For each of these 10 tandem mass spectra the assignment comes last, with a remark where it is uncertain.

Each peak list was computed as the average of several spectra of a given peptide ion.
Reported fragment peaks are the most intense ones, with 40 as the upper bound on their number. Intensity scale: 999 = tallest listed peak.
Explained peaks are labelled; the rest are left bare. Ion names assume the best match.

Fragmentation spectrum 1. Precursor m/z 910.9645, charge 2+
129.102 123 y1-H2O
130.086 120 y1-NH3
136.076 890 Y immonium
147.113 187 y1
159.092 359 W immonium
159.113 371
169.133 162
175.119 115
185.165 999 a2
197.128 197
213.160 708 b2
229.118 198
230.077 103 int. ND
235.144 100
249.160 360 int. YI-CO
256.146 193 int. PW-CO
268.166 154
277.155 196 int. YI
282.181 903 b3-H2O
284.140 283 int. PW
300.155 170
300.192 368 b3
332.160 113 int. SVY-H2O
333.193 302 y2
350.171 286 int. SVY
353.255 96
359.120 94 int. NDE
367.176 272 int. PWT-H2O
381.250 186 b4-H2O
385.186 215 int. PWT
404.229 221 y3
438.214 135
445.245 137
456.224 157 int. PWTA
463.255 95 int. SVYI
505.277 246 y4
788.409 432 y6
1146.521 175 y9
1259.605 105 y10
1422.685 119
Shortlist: {"LVSVYINDEPWTAWK": "high"}
Mods: none

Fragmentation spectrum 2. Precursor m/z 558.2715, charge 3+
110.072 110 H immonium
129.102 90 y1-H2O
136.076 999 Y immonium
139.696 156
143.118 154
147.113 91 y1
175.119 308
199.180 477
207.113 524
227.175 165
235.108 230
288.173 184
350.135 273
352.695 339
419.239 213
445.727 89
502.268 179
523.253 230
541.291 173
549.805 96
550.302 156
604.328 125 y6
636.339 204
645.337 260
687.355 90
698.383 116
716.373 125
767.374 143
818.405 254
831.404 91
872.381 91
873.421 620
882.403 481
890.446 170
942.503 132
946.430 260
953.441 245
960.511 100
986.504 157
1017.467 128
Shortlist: {"M(ox)EHELHYIGIDTAK": "low"}

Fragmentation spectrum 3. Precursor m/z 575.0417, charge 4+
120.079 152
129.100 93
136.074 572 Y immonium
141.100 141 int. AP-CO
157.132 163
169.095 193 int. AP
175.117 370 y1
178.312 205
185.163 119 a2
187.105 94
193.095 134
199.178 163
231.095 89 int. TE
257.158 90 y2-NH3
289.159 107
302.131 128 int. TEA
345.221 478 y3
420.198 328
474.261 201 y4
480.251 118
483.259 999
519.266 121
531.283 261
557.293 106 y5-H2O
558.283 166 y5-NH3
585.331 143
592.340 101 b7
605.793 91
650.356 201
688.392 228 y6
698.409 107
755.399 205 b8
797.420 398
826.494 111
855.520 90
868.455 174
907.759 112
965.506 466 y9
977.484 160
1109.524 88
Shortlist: {"LVGAPPGYVGYEEGGYLTEAVR": "fairly high"}
Mods: none | Protein: Chaperone protein ClpB (clpB, P63284)

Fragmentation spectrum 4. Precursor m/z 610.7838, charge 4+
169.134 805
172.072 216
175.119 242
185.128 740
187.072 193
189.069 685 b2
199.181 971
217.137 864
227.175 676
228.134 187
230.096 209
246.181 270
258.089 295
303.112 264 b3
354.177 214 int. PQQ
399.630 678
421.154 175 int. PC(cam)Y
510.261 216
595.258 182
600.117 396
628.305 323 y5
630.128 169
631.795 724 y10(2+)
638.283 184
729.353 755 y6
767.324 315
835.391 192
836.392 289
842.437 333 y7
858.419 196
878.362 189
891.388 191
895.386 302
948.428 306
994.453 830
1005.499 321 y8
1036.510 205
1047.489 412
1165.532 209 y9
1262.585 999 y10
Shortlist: {"MGNASQHPQQVPC(cam)YITHTNEK": "fairly high"}
Mods: carbamidomethylation on C13 | Protein: tRNA uridine 5-carboxymethylaminomethyl modification enzyme MnmG (mnmG, P0A6U3)

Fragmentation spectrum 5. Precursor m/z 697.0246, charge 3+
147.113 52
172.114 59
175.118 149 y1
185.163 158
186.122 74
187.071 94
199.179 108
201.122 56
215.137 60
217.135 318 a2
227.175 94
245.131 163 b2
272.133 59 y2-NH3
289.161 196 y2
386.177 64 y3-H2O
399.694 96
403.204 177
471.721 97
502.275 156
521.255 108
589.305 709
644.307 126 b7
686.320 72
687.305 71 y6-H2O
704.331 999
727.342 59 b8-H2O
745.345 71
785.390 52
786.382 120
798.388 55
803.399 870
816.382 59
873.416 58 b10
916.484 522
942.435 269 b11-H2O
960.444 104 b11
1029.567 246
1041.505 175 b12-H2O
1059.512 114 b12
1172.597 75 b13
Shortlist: {"MLGADGVTAGSVLLVDSVN(deam)NR": "fairly high"}
Mods: deamidation on N19 | Protein: Penicillin-binding protein activator LpoB (lpoB, P0AB38)

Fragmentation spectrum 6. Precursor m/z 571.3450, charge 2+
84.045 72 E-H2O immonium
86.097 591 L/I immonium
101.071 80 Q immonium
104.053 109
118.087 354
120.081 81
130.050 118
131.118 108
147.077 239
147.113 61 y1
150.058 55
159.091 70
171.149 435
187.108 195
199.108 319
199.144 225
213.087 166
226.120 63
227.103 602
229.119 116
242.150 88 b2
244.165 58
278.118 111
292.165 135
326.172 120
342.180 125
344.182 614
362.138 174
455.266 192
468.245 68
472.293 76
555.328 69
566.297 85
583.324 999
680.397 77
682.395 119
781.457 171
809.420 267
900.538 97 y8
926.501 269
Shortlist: {"LQELIIDGIK": "low"}

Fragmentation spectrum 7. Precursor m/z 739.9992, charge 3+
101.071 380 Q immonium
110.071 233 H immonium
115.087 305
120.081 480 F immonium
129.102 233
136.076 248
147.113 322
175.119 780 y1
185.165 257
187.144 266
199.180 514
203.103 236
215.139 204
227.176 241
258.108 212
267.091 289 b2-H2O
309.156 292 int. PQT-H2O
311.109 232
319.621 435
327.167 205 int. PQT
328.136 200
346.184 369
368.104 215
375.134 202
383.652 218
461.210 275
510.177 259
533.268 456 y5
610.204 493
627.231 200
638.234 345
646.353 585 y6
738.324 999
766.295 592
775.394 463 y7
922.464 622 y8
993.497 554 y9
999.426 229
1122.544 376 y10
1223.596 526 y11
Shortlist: {"M(ox)HDNQQPQTEAFELSAAER": "fairly high"}
Mods: oxidation on M1

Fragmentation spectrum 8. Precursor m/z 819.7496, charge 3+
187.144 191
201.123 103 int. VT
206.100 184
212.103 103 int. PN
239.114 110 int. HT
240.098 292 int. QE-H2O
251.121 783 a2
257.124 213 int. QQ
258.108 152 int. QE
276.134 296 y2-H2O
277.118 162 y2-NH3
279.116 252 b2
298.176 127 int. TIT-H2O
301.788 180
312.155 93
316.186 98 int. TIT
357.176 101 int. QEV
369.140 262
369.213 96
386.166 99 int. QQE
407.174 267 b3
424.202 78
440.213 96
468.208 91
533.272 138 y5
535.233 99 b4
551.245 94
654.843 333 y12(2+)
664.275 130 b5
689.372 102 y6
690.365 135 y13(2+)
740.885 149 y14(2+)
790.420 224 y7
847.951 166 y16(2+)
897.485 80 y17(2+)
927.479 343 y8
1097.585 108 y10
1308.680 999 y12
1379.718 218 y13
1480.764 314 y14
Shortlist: {"MFQQEVTITAPNGLHTRPAAQF": "high"}
Mods: none | Protein: Phosphocarrier protein HPr (ptsH, P0AA04)

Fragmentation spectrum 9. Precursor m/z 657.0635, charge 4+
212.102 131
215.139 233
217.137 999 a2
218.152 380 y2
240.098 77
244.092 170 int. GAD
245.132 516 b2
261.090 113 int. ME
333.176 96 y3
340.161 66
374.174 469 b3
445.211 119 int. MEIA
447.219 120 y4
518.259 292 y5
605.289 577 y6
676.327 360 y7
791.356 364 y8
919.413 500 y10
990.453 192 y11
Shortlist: {"LMEIAQQQHAQQQTAGADASANN(deam)AK": "medium", "LMEIAQQQHAQQQTAGADASAN(deam)NAK": "very low"}
Protein: Chaperone protein DnaK (dnaK, P0A6Y8)

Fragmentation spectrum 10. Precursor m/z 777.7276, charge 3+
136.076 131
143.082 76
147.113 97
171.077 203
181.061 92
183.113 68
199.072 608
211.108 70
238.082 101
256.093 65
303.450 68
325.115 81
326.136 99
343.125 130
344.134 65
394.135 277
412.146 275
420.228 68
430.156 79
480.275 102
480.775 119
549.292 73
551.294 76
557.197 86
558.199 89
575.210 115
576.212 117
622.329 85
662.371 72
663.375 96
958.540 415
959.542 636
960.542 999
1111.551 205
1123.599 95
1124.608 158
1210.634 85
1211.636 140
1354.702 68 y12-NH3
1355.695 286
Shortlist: {"M(ox)MLEDARPSLLITTDDQLPR": "very low", "MM(ox)LEDARPSLLITTDDQLPR": "very low", "FDFRNVEASFELNDASKTIK": "very low"}

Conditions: Organism(s): Escherichia coli. Frag. method: HCD.